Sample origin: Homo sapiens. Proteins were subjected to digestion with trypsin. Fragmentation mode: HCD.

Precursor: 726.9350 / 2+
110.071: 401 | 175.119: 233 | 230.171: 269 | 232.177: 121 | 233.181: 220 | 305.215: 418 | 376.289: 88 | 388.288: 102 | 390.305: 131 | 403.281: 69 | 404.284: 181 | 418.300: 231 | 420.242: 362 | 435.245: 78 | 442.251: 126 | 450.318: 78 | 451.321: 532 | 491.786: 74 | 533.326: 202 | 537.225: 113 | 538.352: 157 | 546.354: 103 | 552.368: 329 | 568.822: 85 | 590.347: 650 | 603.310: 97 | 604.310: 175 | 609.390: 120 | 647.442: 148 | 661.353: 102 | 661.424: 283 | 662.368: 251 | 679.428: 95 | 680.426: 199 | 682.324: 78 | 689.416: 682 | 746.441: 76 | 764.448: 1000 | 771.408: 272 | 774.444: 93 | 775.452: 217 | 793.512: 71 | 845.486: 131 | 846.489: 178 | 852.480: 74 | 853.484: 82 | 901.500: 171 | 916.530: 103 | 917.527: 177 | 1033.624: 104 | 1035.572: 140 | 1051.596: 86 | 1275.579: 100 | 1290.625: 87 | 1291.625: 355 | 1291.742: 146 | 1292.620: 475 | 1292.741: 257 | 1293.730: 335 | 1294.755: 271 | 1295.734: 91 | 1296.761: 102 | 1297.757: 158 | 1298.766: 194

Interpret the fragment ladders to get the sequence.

A neutral mass of 1451.855 Da follows from the precursor at m/z 726.9350 with charge 2+.

The y series goes from the C-terminus, and its starting value is water plus a proton (19.018):
y1 451.321: +432.303 = K(+304.21)
y2 552.368: +101.047 = T
y4 764.448: +212.080 = a mass that would fit D + P
y 1033.624: +269.176 = a mass that would fit L/I + R
Final y -> MH+: 419.24 = D with the terminal +304.21

Starting from a proton (1.007), the b series reads from the N-terminus:
b1 420.242: +419.235 = D with the terminal +304.21
b2 533.326: +113.084 = L/I
b3 590.347: +57.021 = G
b4 689.416: +99.069 = V
b6 901.500: +212.084 = a mass that would fit D + P
Going from the last b ion to the whole peptide (MH+ minus water): 533.35 = a mass that would fit K(+304.21) + T

These steps get as far as [TMTpro]-DLGV[212.084]TK[TMTpro], leaving the gaps open. Mass does not tell L from I, so L stands for either.

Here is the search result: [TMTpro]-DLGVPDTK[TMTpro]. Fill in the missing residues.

The gap of 212.084 is PD, calculated 212.080.
Peptide mass: 1451.848 Da (calculated).

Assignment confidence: firm, 99%
Annotated peaks: 305.215 [whole tag] | 420.242 [b1] | 451.321 [y1] | 533.326 [b2] | 552.368 [y2] | 590.347 [b3] | 661.424 [a4] | 689.416 [b4] | 746.441 [y4-18] | 764.448 [y4] | 846.489 [y5-17] | 901.500 [b6] | 1033.624 [y7]